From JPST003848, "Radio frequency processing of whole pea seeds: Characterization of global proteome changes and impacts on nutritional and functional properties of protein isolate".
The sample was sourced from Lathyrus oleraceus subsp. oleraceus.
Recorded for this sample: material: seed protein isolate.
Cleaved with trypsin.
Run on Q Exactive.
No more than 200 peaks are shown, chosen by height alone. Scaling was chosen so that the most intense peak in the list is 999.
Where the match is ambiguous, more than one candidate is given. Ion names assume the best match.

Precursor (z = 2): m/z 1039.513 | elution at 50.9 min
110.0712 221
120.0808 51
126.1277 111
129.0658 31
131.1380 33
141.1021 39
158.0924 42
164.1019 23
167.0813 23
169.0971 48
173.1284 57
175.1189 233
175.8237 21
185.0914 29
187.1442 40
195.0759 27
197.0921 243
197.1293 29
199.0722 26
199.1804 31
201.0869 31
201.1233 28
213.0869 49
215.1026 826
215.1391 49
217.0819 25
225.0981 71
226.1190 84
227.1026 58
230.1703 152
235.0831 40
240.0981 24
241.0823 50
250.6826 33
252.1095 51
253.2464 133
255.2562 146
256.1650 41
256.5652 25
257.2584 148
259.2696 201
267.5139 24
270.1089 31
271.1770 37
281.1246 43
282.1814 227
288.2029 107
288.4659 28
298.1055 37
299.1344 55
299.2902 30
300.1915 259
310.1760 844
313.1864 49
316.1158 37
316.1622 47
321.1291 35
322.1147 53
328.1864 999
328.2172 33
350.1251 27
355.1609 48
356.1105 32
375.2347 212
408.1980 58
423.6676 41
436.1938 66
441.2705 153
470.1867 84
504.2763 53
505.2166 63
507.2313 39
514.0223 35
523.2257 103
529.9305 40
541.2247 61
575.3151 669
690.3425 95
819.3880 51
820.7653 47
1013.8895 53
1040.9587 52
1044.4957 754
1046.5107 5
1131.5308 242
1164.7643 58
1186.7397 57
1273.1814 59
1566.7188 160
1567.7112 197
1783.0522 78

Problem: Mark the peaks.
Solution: 175.1189 [y1]; 288.2029 [y2]; 375.2347 [y3]; 504.2763 [y4]; 575.3151 [y5]; 690.3425 [y6]; 819.3880 [y7]; 1044.4957 [y9]; 1131.5308 [y10]; 1566.7188 [y14]; 215.1026 [b2]; 328.1864 [b3]; 441.2705 [b4]; 158.0924 [y1-NH3]; 271.1770 [y2-NH3]; 197.0921 [b2-H2O]; 310.1760 [b3-H2O]; 300.1915 [a3]; 141.1021 [int(AP-CO)]; 167.0813 [int(PS-H2O)]; 169.0971 [int(AP)]; 173.1284 [int(SL-CO)]; 185.0914 [int(PS)]; 187.1442 [int(TL-CO)]; 197.1293 [int(TL-H2O)]; 199.0722 [int(ES-H2O)]; 201.0869 [int(AE)]; 201.1233 [int(SL)]; 215.1391 [int(TL)]; 217.0819 [int(ES)]; 225.0981 [int(HS)]; 226.1190 [int(PQ)]; 252.1095 [int(NH)]; 281.1246 [int(PSN-H2O)]; 282.1814 [int(IAP)]; 298.1055 [int(EDA-H2O)]; 299.1344 [int(PSN)]; 316.1158 [int(EDA)]; 355.1609 [int(PQE)]; 436.1938 [int(PSNH)]; 470.1867 [int(PQED)]; 523.2257 [int(PSNHS)]; 541.2247 [int(PQEDA)]; 110.0712 [H immonium]; 126.1277 [tag reporter]; 131.1380 [tag reporter]; 1567.7112 [y14 13C]

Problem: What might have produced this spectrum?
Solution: (+42.01)-ATLIAPSNHSPQEDAESLR 0.99

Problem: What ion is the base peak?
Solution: The ion b3 gives the peak at m/z 328.1864; it corresponds to the first 3 residues (ATL), charge 1+.

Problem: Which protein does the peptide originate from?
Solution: Annexin (KIW84_044884, A0A9D4XMD3, Pisum sativum), residues 2 to 20; the same sequence is also encoded elsewhere (other genes: 1).